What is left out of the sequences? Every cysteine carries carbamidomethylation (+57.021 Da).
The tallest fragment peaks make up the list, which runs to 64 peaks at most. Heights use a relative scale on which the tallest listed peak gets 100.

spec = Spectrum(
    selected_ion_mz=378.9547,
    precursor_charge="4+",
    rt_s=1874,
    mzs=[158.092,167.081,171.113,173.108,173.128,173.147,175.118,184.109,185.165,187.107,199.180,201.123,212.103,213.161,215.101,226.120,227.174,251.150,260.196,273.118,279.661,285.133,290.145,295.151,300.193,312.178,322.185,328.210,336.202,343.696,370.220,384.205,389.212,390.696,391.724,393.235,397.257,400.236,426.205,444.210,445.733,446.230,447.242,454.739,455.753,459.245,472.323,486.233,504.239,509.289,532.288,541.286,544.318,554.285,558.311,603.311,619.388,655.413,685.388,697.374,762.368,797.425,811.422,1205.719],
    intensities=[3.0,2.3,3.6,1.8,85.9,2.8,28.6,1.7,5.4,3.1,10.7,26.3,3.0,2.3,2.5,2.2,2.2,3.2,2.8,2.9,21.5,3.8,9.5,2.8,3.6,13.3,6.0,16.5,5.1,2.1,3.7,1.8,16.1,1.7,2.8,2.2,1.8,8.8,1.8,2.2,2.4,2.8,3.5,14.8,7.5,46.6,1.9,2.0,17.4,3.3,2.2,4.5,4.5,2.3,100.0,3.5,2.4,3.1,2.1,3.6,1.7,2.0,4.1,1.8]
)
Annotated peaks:
- 175.118: y(1)
- 290.145: y(2)
- 389.212: y(3)
- 504.239: y(4)
- 603.311: y(5)
- 685.388: b(6)
- 391.724: b(7)++
- 455.753: b(8)++
- 158.092: y(1)-NH3
- 273.118: y(2)-NH3
- 486.233: y(4)-H2O
- 447.242: b(8)-NH3++
- 554.285: b(10)-NH3++
Candidate: LKEDKAPQVDVDR
Probability correct: 99%
Molecular formula: C64H109N19O23
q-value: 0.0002
Order not shown by the fragments: L1-A6

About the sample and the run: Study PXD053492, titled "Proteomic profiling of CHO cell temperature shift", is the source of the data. The sample is from Cricetulus griseus. Conditions of this sample: strain: CHO-K1 (monoclonal antibody producing); material: cells; medium: SFM-II; treatment: temperature shift to 31 °C. Digestion enzyme: trypsin. These are HCD spectra acquired on Orbitrap Eclipse.